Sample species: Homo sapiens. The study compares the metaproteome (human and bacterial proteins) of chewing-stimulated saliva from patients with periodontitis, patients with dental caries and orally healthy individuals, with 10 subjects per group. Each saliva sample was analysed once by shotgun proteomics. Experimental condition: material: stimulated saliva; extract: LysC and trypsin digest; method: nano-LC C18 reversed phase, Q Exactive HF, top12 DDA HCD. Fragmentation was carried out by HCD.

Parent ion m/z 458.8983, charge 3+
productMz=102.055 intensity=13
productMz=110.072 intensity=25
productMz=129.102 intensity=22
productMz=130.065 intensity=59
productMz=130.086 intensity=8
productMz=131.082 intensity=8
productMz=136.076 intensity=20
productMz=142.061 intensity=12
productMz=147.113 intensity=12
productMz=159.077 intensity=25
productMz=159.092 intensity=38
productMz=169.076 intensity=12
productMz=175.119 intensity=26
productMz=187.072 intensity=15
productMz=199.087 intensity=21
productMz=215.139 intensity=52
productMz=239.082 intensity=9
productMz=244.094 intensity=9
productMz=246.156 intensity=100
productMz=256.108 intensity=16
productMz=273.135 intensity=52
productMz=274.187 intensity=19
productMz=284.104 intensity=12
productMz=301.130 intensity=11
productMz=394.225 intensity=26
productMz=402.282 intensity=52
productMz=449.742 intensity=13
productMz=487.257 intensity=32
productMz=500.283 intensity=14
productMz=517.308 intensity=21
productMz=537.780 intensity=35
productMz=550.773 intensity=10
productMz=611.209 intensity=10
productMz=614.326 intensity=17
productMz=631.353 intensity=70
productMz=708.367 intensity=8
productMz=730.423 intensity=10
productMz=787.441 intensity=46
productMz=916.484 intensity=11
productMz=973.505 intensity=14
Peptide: NWTGEGVNDVRK
Confidence in the match: 0.99
Molecular formula: C58H91N19O20
Mass error: +3.1 ppm
Organism: Homo sapiens
Assignments:
productMz=102.055 intensity=13 label=E immonium
productMz=110.072 intensity=25 label=?
productMz=129.102 intensity=22 label=y1-H2O
productMz=130.065 intensity=59 label=?
productMz=130.086 intensity=8 label=y1-NH3
productMz=131.082 intensity=8 label=internal-TG-CO
productMz=136.076 intensity=20 label=?
productMz=142.061 intensity=12 label=?
productMz=147.113 intensity=12 label=y1
productMz=159.077 intensity=25 label=internal-TG
productMz=159.092 intensity=38 label=W immonium
productMz=169.076 intensity=12 label=?
productMz=175.119 intensity=26 label=?
productMz=187.072 intensity=15 label=internal-GE
productMz=199.087 intensity=21 label=?
productMz=215.139 intensity=52 label=?
productMz=239.082 intensity=9 label=?
productMz=244.094 intensity=9 label=internal-GEG
productMz=246.156 intensity=100 label=?
productMz=256.108 intensity=16 label=?
productMz=273.135 intensity=52 label=a2
productMz=274.187 intensity=19 label=?
productMz=284.104 intensity=12 label=b2-NH3
productMz=301.130 intensity=11 label=b2
productMz=394.225 intensity=26 label=y7 2+
productMz=402.282 intensity=52 label=y3
productMz=449.742 intensity=13 label=y8-H2O 2+
productMz=487.257 intensity=32 label=y9 2+
productMz=500.283 intensity=14 label=y4-NH3
productMz=517.308 intensity=21 label=y4
productMz=537.780 intensity=35 label=y10 2+
productMz=550.773 intensity=10 label=?
productMz=611.209 intensity=10 label=?
productMz=614.326 intensity=17 label=y5-NH3
productMz=631.353 intensity=70 label=y5
productMz=708.367 intensity=8 label=?
productMz=730.423 intensity=10 label=y6
productMz=787.441 intensity=46 label=y7
productMz=916.484 intensity=11 label=y8
productMz=973.505 intensity=14 label=y9